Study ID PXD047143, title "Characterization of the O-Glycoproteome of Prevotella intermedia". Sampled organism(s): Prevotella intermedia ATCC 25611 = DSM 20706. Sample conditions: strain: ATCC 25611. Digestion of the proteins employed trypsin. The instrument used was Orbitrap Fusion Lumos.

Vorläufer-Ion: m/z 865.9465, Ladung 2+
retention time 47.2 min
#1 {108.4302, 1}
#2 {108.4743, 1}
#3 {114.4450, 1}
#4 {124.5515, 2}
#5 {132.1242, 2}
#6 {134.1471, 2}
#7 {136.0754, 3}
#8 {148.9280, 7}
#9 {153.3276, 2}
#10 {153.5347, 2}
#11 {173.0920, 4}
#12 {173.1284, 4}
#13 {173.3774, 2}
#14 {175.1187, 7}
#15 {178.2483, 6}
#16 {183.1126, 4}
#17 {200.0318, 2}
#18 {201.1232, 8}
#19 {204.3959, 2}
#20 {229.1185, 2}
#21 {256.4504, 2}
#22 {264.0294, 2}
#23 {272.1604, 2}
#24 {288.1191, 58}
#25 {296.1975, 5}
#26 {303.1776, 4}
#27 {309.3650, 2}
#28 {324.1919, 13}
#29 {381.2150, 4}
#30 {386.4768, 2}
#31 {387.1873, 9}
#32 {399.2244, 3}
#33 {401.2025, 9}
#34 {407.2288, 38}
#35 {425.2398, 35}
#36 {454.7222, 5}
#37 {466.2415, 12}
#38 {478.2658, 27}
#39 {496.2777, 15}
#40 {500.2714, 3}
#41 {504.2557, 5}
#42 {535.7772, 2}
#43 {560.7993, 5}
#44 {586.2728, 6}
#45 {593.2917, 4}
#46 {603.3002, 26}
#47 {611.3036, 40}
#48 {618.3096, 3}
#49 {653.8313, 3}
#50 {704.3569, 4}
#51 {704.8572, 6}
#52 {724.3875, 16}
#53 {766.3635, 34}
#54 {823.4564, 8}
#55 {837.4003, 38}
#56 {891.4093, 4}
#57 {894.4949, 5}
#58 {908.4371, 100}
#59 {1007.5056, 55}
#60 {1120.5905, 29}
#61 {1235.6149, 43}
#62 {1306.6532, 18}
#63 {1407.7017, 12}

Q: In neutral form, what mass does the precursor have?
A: Neutral mass: 1729.878 Da; formula: (m/z − 1.00728) × 2.

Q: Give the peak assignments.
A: Imm-Y (136.0754) | int. TA (173.0920) | int. VT-28 (173.1284) | y1 (175.1187) | int. VT-18 (183.1126) | int. VT (201.1232) | int. DL (229.1185) | int. VTA (272.1604) | int. TAD (288.1191) | a3 (296.1975) | y2 (303.1776) | b3 (324.1919) | int. VTAD (387.1873) | int. ADLV (399.2244) | int. TADL (401.2025) | b4-18 (407.2288) | b4 (425.2398) | y7^2+ (454.7222) | y3 (466.2415) | b5-18 (478.2658) | b5 (496.2777) | y8^2+ (504.2557) | y9^2+ (560.7993) | y4-17 (586.2728) | b6-18 (593.2917) | y4 (603.3002) | b6 (611.3036) | y10^2+ (618.3096) | y11^2+ (653.8313) | y12^2+ (704.3569) | y12^2+ M+1 (704.8572) | b7 (724.3875) | y5 (766.3635) | b8 (823.4564) | y6 (837.4003) | y7-17 (891.4093) | b9 (894.4949) | y7 (908.4371) | y8 (1007.5056) | y9 (1120.5905) | y10 (1235.6149) | y11 (1306.6532) | y12 (1407.7017)

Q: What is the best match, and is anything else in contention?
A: (pyro)-QLVTADLVAAYHYQR (0.99)

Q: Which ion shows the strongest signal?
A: What appears at m/z 908.4371 is y7, namely the last 7 residues (AAYHYQR), charge 1+.

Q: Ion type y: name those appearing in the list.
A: y1, y2, y3, y4, y5, y6, y7, y8, y9, y10, y11 and y12.